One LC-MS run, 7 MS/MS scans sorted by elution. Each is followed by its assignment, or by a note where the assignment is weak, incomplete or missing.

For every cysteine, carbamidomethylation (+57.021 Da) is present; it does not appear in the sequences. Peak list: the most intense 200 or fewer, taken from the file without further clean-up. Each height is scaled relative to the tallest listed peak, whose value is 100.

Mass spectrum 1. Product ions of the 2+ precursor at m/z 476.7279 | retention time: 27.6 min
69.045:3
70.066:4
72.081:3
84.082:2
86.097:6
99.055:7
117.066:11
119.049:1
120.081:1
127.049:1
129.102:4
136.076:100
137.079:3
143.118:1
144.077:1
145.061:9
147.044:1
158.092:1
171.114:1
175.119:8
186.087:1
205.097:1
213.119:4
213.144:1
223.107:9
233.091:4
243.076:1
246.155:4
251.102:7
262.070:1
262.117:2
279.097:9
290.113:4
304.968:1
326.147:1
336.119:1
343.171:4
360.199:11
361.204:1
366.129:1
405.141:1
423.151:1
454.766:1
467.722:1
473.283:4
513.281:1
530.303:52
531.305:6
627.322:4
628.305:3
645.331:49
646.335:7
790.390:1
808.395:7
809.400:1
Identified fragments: 86.097 = immonium L/I, 117.066 = a2, 127.049 = b2-H2O, 136.076 = immonium Y, 137.079 = immonium Y iso1, 143.118 = internal GL-CO, 145.061 = b2, 158.092 = y1-NH3, 171.114 = internal GL, 175.119 = y1, 186.087 = internal NA, 223.107 = internal SY-CO, 233.091 = internal SY-H2O, 246.155 = y2, 251.102 = internal SY, 279.097 = internal YN(deam), 290.113 = b3-H2O, 336.119 = internal YN(deam)G, 343.171 = y3-NH3, 360.199 = y3, 361.204 = y3 iso1, 366.129 = internal SYN(deam), 405.141 = b4-H2O, 423.151 = b4, 467.722 = parent-H2O++, 473.283 = y4, 513.281 = y5-NH3, 530.303 = y5, 531.305 = y5 iso1, 628.305 = y6-NH3, 645.331 = y6, 646.335 = y6 iso1, 808.395 = y7, 809.400 = y7 iso1
Candidate: GSYN(deam)GLNAR [very high, 99%]
Molecular formula: C39H61N13O15 | Share of listed intensity explained: 88% | Measured neutral mass: 951.441 Da

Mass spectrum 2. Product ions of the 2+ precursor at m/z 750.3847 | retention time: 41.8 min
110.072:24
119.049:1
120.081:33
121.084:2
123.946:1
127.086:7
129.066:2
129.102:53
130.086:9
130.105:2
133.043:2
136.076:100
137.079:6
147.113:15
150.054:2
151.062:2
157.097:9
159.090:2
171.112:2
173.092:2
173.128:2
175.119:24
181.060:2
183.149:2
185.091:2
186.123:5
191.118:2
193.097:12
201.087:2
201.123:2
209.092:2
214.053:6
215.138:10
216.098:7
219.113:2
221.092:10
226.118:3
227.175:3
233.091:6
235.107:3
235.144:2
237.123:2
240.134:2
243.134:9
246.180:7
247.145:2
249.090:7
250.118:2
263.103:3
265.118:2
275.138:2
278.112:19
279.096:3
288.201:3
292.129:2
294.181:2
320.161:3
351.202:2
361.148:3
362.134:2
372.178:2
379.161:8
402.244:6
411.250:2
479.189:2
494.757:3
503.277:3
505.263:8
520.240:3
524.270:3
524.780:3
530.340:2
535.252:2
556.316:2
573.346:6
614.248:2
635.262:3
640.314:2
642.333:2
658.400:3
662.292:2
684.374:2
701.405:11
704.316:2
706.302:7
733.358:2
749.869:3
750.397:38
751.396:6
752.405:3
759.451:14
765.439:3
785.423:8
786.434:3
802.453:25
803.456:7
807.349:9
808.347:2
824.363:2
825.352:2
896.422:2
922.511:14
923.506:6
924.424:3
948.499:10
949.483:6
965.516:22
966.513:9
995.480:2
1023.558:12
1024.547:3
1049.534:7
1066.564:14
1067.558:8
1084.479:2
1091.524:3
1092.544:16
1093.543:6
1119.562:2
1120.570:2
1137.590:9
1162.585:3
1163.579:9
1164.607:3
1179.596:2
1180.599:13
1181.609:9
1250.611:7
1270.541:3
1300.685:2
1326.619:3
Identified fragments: 129.102 = a2, 130.105 = a2 iso1, 136.076 = immonium Y, 137.079 = immonium Y iso1, 157.097 = b2, 175.119 = y1, 216.098 = internal NT, 237.123 = internal TY-CO, 250.118 = internal YN-CO, 265.118 = internal TY, 278.112 = internal YN, 288.201 = y2, 320.161 = b3, 361.148 = internal YNT-H2O, 379.161 = internal YNT, 402.244 = y3, 524.780 = y8-H2O++, 535.252 = b5, 556.316 = y4-NH3, 573.346 = y4, 684.374 = y5-NH3, 701.405 = y5, 785.423 = y6-NH3, 802.453 = y6, 803.456 = y6 iso1, 965.516 = y7, 966.513 = y7 iso1, 1049.534 = y8-NH3, 1066.564 = y8, 1067.558 = y8 iso1, 1162.585 = y9-H2O, 1163.579 = y9-NH3, 1180.599 = y9, 1181.609 = y9 iso1
Candidate: GVYNTYTQK(carb)NLR [high, 90%]
Molecular formula: C65H102N20O21 | Share of listed intensity explained: 46% | Measured neutral mass: 1498.755 Da

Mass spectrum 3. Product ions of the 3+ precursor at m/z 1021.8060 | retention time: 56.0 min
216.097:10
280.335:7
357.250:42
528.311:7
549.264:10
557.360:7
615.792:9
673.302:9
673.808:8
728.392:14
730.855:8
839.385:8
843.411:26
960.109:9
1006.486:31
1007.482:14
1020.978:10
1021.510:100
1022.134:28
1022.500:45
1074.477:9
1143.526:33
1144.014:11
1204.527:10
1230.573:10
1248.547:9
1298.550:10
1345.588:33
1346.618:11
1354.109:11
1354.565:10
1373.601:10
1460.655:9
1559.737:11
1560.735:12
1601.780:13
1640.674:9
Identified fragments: 216.097 = internal TN, 357.250 = y3, 528.311 = y5, 549.264 = b5, 615.792 = y11++, 673.302 = y12++, 673.808 = y12++ iso1, 728.392 = y7, 843.411 = y8, 1006.486 = y9, 1007.482 = y9 iso1, 1074.477 = y20++, 1143.526 = y10, 1230.573 = y11, 1248.547 = y24-H2O++, 1345.588 = y12, 1559.737 = y14, 1560.735 = y14 iso1
Candidate: SVTNFASAHDTDGSITIDSHYDAEGNPLK at M+1 [high, 90%]
Molecular formula: C130H196N36O50 | Share of listed intensity explained: 47% | Measured neutral mass: 3062.396 Da (M+1 peak)

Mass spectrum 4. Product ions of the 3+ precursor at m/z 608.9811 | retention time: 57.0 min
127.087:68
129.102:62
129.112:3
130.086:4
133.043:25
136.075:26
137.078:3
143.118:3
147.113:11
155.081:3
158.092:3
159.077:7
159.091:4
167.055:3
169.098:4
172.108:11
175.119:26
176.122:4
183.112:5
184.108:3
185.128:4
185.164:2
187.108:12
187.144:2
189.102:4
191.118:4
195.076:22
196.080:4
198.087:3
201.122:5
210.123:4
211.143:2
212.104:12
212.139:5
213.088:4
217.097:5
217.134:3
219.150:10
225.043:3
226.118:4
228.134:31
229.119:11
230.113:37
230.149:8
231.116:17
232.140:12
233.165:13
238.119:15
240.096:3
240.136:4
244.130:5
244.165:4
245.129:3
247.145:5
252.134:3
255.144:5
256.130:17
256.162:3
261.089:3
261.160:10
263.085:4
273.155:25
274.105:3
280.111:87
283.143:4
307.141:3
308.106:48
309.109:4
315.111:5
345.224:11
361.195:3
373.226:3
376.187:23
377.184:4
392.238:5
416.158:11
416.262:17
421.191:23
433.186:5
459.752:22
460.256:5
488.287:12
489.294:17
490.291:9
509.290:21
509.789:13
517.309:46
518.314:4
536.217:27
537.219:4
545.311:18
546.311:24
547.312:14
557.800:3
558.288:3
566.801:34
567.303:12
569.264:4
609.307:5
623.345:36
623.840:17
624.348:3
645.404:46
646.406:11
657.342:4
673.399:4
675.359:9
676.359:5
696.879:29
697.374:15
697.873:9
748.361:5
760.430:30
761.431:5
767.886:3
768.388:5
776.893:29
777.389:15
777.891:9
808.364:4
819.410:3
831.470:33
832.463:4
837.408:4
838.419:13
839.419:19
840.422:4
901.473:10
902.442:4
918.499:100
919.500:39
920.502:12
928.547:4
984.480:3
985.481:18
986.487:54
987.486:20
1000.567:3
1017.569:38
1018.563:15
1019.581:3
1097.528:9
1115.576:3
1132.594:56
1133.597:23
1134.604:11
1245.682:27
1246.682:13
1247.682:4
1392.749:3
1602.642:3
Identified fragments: 129.112 = immonium R, 133.043 = immonium C(cam), 158.092 = y1-NH3, 159.077 = internal SA, 169.098 = internal VS-H2O, 175.119 = y1, 176.122 = y1 iso1, 185.128 = internal AL, 187.108 = internal VS, 201.122 = internal LD-CO, 212.139 = internal KT-H2O, 217.097 = b3++, 229.119 = internal LD, 230.149 = internal KT, 232.140 = y2, 233.165 = internal FL-CO, 244.130 = internal DK, 255.144 = b2-H2O, 256.130 = b2-NH3, 261.160 = internal FL, 273.155 = b2, 274.105 = internal SAD, 280.111 = internal CF-CO, 308.106 = internal CF, 309.109 = internal CF iso1, 345.224 = y3, 376.187 = internal FLD, 416.158 = b3-NH3, 416.262 = y4, 421.191 = internal CFL, 433.186 = b3, 459.752 = y9++, 460.256 = y9++ iso1, 509.290 = y10++, 509.789 = y10++ iso1, 517.309 = y5, 518.314 = y5 iso1, 536.217 = internal CFLD, 537.219 = internal CFLD iso1, 557.800 = y11-H2O++, 558.288 = y11-NH3++, 566.801 = y11++, 567.303 = y11++ iso1, 623.345 = y12++, 645.404 = y6, 646.406 = y6 iso1, 696.879 = y13++, 697.374 = y13++ iso1, 697.873 = y13++ iso2, 760.430 = y7, 761.431 = y7 iso1, 767.886 = y14-H2O++, 768.388 = y14-H2O++ iso1, 776.893 = y14++, 777.389 = y14++ iso1, 777.891 = y14++ iso2, 808.364 = b6, 831.470 = y8, 901.473 = y9-NH3, 918.499 = y9, 919.500 = y9 iso1, 920.502 = y9 iso2, 1017.569 = y10, 1115.576 = y11-NH3, 1132.594 = y11, 1133.597 = y11 iso1, 1134.604 = y11 iso2, 1245.682 = y12, 1246.682 = y12 iso1, 1247.682 = y12 iso2, 1392.749 = y13
Candidate: TK(carb)CFLDVSADKTALGR [high, 90%]
Molecular formula: C77H129N23O26S | Share of listed intensity explained: 62% | Measured neutral mass: 1823.921 Da

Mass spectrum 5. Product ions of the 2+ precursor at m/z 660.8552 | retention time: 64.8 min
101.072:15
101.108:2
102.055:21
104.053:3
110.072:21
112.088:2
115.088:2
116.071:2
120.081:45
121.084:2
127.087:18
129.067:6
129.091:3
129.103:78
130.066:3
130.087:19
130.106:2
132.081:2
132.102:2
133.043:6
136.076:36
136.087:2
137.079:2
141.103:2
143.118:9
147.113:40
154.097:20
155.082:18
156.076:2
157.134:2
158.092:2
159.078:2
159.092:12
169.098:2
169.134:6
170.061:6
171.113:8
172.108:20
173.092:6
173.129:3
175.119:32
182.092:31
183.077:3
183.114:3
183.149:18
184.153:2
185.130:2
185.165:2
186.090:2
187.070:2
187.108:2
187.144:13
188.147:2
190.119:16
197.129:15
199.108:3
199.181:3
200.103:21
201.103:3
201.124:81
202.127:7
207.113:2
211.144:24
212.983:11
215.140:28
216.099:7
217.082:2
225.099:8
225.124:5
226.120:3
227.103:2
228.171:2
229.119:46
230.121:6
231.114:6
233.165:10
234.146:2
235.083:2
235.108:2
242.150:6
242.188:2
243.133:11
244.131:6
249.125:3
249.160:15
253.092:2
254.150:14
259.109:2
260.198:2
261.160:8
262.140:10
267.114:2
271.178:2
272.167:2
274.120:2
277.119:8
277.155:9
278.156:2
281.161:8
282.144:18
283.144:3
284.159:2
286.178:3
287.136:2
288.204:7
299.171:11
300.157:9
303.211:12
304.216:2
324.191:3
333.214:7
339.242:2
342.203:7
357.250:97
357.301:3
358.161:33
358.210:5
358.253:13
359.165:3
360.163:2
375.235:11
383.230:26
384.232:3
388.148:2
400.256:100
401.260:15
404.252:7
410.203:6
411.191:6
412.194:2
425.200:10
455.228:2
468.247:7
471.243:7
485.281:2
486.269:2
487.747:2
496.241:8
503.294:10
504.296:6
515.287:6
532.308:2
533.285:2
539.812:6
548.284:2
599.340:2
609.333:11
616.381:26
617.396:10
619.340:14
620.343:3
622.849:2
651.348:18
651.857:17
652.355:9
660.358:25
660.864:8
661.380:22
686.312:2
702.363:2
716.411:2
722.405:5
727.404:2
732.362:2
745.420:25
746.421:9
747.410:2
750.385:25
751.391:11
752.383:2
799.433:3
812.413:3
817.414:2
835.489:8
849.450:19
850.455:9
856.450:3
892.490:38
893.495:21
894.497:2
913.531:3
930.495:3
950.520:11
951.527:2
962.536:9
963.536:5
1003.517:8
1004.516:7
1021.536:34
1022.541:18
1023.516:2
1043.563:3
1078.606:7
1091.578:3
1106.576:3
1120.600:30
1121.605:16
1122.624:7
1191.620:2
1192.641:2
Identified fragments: 101.072 = a1, 102.055 = immonium E, 112.088 = immonium R-NH3, 120.081 = immonium F, 121.084 = immonium F iso1, 158.092 = y1-NH3, 172.108 = a2, 175.119 = y1, 182.092 = b2-H2O, 183.077 = b2-NH3, 200.103 = b2, 271.178 = a3, 281.161 = b3-H2O, 282.144 = b3-NH3, 288.204 = y2, 299.171 = b3, 300.157 = internal AVE, 358.210 = y3-NH3, 375.235 = y3, 410.203 = b4-H2O, 411.191 = b4-NH3, 412.194 = b4-NH3 iso1, 485.281 = y4-H2O, 486.269 = y4-NH3, 503.294 = y4, 504.296 = y4 iso1, 616.381 = y5, 651.348 = parent-H2O++, 686.312 = b6-H2O, 727.404 = y6-H2O, 745.420 = y6, 746.421 = y6 iso1, 817.414 = b7, 892.490 = y7, 893.495 = y7 iso1, 894.497 = y7 iso2, 1003.517 = y8-H2O, 1004.516 = y8-H2O iso1, 1021.536 = y8, 1022.541 = y8 iso1, 1120.600 = y9, 1121.605 = y9 iso1
Candidate: QAVEFELQSLR at M+1 [very high, 99%]
Molecular formula: C58H94N16O19 | Share of listed intensity explained: 27% | Measured neutral mass: 1319.696 Da (M+1 peak)

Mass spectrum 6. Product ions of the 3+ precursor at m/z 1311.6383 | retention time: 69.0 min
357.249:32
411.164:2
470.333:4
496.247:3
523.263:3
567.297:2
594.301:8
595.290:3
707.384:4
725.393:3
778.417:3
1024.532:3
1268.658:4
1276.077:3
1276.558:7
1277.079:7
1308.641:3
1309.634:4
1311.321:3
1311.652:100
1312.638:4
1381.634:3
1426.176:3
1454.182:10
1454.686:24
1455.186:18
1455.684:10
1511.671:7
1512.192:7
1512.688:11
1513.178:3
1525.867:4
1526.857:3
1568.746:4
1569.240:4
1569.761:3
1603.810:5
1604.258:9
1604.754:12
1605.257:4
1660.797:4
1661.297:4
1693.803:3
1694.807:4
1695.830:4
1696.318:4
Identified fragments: 357.249 = y3, 411.164 = b6-NH3, 470.333 = y4, 523.263 = b7-H2O, 594.301 = b8-H2O, 595.290 = b8-NH3, 707.384 = b9-H2O, 725.393 = b9, 778.417 = b10-H2O, 1024.532 = b12, 1308.641 = y11, 1309.634 = y11 iso1, 1426.176 = y24++, 1454.686 = y25++, 1455.186 = y25++ iso1, 1455.684 = y25++ iso2, 1512.192 = y26++, 1512.688 = y26++ iso1, 1513.178 = y26++ iso2, 1568.746 = y27++, 1569.240 = y27++ iso1, 1604.258 = y28++, 1604.754 = y28++ iso1, 1605.257 = y28++ iso2, 1660.797 = y29++, 1661.297 = y29++ iso1, 1693.803 = y14, 1694.807 = y14 iso1
Candidate: GAGQGGLALAIDGPAETQIN(deam)CKDNRDGTCEVEYIPIK at M+1 [low, 45%]; or GAGQGGLALAIDGPAETQINCKDN(deam)RDGTCEVEYIPIK at M+1 [very low, 20%]; or GAGQGGLALAIDGPAETQ(deam)INCKDNRDGTCEVEYIPIK at M+1 [very low, 10%]; or GAGQGGLALAIDGPAETQINCKDNRDGTCEVEYIPIK at M+2 [very low, 10%]
Measured neutral mass: 3931.893 Da (M+1 peak)

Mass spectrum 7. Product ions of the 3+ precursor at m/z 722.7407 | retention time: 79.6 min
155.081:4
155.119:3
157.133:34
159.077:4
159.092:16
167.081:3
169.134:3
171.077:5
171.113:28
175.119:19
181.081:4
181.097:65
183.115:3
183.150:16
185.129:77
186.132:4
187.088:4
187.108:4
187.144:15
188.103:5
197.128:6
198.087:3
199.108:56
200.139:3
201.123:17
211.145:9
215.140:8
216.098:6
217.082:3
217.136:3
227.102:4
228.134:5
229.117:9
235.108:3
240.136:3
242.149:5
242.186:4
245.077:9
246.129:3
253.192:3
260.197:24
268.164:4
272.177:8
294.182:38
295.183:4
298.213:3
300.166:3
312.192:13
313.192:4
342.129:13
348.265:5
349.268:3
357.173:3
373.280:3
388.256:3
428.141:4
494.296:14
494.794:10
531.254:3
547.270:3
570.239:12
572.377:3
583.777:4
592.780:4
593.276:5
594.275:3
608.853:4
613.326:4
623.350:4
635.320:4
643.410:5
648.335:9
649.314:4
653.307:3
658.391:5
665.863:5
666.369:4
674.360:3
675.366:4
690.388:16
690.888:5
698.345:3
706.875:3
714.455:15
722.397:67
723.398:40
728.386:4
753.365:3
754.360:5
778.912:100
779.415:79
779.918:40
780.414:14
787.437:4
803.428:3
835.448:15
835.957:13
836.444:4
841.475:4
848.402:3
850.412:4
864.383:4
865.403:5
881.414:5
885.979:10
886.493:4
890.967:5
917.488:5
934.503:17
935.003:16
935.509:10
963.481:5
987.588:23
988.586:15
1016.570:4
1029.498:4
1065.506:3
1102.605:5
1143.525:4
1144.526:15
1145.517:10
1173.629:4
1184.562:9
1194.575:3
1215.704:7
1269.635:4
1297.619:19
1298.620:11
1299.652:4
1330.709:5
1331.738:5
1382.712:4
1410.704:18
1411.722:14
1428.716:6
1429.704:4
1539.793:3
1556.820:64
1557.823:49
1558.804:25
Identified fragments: 157.133 = a2, 185.129 = b2, 186.132 = b2 iso1, 187.144 = y3++, 242.186 = y2-H2O, 260.197 = y2, 294.182 = internal LPT-H2O, 295.183 = internal LPT-H2O iso1, 298.213 = b3, 312.192 = internal LPT, 342.129 = internal PED, 373.280 = y3, 494.296 = y8++, 494.794 = y8++ iso1, 570.239 = internal PEDID, 665.863 = y11++, 666.369 = y11++ iso1, 778.912 = y13++, 779.415 = y13++ iso1, 779.918 = y13++ iso2, 780.414 = y13++ iso3, 835.448 = y14++, 835.957 = y14++ iso1, 885.979 = y15++, 934.503 = y16++, 935.003 = y16++ iso1, 935.509 = y16++ iso2, 987.588 = y8, 988.586 = y8 iso1, 1102.605 = y9, 1215.704 = y10, 1330.709 = y11, 1539.793 = y13-NH3, 1556.820 = y13, 1557.823 = y13 iso1
Candidate: LALPTIPEDIDLRDETLLK at M+1 [very high, 99%]
Molecular formula: C97H165N23O32 | Share of listed intensity explained: 48% | Measured neutral mass: 2165.200 Da (M+1 peak)

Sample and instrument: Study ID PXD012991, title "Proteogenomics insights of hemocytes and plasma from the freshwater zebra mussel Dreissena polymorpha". The specimen is from Dreissena polymorpha. Enzyme used for proteolysis: trypsin. The instrument used was Q Exactive.